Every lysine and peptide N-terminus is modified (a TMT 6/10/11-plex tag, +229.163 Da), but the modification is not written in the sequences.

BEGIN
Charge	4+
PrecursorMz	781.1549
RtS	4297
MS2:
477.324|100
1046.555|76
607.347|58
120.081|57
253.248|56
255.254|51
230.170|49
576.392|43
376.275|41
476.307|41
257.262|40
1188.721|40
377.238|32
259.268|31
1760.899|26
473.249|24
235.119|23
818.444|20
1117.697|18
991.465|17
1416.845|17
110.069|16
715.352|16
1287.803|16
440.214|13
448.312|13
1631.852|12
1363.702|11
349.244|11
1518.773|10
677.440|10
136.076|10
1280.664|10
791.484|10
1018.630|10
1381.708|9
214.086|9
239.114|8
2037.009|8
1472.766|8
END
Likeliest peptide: FVMPGGIDPHTHLEFEFM[+15.9949]NTVTK (0.99)
Modifications: oxidation on M18
Formula: C137[13C]8H219N31[15N]2O39S2
Precursor mass error: +2.8 ppm
Share of listed intensity explained: 68%
Bond coverage: 16 of 22
Order not shown by the fragments: P4-G6, I7-D8, P9-H10, F15-E16, F17-M18
Fragment matches:
ion	m/z
y2	477.324
b8	1046.555
b3	607.347
Imm-F	120.081
whole tag	230.170
y3	576.392
y1	376.275
b2	476.307
b1	377.238
b14	1760.899
int PH	235.119
b6	818.444
Imm-H	110.069
int PHTHLE	715.352
int PGGID	440.214
a2	448.312
b13	1631.852
b11-H2O	1363.702
a1	349.244
b12	1518.773
y4	677.440
b10	1280.664
y5	791.484
b11	1381.708
int HT	239.114
b16	2037.009

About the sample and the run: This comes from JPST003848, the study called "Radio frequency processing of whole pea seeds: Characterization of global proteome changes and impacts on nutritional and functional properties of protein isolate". organism=Lathyrus oleraceus subsp. oleraceus. Conditions of this sample: material: seed protein isolate. Digestion protease: trypsin. Spectrometer: Q Exactive.